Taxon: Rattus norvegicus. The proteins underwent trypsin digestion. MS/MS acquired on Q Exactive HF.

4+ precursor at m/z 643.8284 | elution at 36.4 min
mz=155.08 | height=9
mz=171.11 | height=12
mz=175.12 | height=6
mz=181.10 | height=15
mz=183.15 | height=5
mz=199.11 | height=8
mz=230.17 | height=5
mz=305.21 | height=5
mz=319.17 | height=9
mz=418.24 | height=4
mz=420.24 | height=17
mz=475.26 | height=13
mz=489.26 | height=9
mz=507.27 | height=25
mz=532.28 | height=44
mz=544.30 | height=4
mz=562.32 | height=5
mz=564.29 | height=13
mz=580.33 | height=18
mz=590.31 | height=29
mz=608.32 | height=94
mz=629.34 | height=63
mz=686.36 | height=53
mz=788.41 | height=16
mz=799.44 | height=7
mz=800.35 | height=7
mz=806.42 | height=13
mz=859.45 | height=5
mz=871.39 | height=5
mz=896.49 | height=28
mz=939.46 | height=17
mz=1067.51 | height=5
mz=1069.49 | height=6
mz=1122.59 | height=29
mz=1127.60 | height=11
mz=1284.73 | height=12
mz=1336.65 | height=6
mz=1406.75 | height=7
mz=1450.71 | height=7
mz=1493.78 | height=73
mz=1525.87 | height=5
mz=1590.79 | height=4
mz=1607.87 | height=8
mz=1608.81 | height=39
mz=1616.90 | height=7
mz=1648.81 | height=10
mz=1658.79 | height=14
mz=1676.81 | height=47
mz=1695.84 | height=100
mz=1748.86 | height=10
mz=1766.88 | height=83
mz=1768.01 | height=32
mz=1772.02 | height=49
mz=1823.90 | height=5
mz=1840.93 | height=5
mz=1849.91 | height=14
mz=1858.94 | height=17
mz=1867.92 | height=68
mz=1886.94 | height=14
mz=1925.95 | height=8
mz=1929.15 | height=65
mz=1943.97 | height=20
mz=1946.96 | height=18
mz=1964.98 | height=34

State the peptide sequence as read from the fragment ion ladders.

The precursor appears at m/z 643.8284 with charge 4+; its neutral mass is 2571.284 Da.

y ions read from the C-terminal end; the starting point is water plus a proton (19.018):
y1 175.12: +156.10 = R
y3 319.17: +144.05 = possibly G + S (order not shown)
y4 418.24: +99.07 = V
y5 475.26: +57.02 = G
y6 532.28: +57.02 = G
y7 629.34: +97.06 = P
y8 686.36: +57.02 = G
y9 799.44: +113.08 = L/I
y10 896.49: +97.05 = P
y12 1122.59: +226.10 = possibly E + P (order not shown)
y14 1406.75: +284.16 = possibly Q + R (order not shown)
y15 1493.78: +87.03 = S
y16 1608.81: +115.03 = D
y17 1695.84: +87.03 = S
y18 1766.88: +71.04 = A
y19 1867.92: +101.04 = T
y20 1964.98: +97.06 = P
Delta mass, final y ion to intact peptide (MH+): 607.31 = an unread stretch

Take a proton (1.007) as the start and read the b series from the N-terminus:
b1 420.24: +419.23 = D with the terminal +304.21
b2 507.27: +87.03 = S
b3 608.32: +101.05 = T
b5 806.42: +198.10 = possibly P + T (order not shown)
b ion 1450.71: +644.29 = an unread stretch
b ion 1676.81: +226.10 = possibly E + P (order not shown)
b ion 1886.94: +210.13 = possibly L/I + P (order not shown)
b ion 1943.97: +57.03 = G

That gives [TMTpro]-DSTPTASDS{284.16}{226.10}PLGPGGV{144.05}R; these steps do not settle the rest. Mass does not tell L from I, so L stands for either.

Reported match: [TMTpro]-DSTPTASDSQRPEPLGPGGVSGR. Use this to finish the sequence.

284.16 Da is QR, whose residues add up to 284.160.
226.10 Da is PE, whose residues add up to 226.095.
144.05 Da is SG, whose residues add up to 144.053.
Its calculated mass is 2571.285 Da, and the precursor gives 2571.284.

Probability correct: 99%
Fragment matches: y1 at 175.12, y3 at 319.17, y4 at 418.24, y5 at 475.26, y6 at 532.28, y7 at 629.34, y8 at 686.36, y9 at 799.44, y10 at 896.49, y12 at 1122.59, y14 at 1406.75, y15 at 1493.78, y16 at 1608.81, y17 at 1695.84, y18 at 1766.88, y19 at 1867.92, y20 at 1964.98, b1 at 420.24, b2 at 507.27, b3 at 608.32, b5 at 806.42, b11 at 1450.71, b13 at 1676.81, b15 at 1886.94, b16 at 1943.97, y16-H2O at 1590.79, y18-H2O at 1748.86, y19-H2O at 1849.91, y20-H2O at 1946.96, b2-H2O at 489.26, b3-H2O at 590.31, b5-H2O at 788.41, b6-H2O at 859.45, b13-H2O at 1658.79, b16-H2O at 1925.95, a3 at 580.33, a13 at 1648.81, a15 at 1858.94, internal-GP at 155.08, internal-LG at 171.11, internal-TP-H2O at 181.10, internal-TP at 199.11, intact tag at 305.21